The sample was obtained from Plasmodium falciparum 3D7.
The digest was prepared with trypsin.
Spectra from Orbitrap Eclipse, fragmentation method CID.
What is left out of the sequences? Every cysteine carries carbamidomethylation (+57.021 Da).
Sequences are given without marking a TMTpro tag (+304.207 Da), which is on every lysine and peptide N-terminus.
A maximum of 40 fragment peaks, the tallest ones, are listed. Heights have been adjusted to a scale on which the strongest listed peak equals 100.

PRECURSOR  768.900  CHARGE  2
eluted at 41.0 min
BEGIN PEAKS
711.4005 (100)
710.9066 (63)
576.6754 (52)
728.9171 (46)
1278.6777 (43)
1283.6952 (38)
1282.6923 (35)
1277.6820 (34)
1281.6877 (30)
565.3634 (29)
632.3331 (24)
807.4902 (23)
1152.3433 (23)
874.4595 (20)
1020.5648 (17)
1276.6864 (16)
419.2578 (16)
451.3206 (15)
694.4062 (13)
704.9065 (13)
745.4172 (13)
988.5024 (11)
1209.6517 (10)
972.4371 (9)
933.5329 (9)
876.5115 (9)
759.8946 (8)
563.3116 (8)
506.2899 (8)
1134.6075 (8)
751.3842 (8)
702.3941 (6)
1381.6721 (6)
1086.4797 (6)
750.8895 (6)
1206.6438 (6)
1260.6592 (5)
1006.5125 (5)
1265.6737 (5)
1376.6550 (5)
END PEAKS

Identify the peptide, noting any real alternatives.
  NSGS[Phospho]LENK (99%)

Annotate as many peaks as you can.
mz,ion
419.2578,b1
451.3206,y1
506.2899,b2
563.3116,b3
565.3634,y2
632.3331,b4-H3PO4
694.4062,y3
745.4172,b5-H3PO4
759.8946,precursor-H2O^2
807.4902,y4
874.4595,b6-H3PO4
876.5115,y5-H3PO4
933.5329,y6-H3PO4
972.4371,b6
988.5024,b7-H3PO4
1020.5648,y7-H3PO4
1086.4797,b7

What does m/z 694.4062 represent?
The peak at m/z 694.4062 is y3: the last 3 residues (ENK), charge 1+.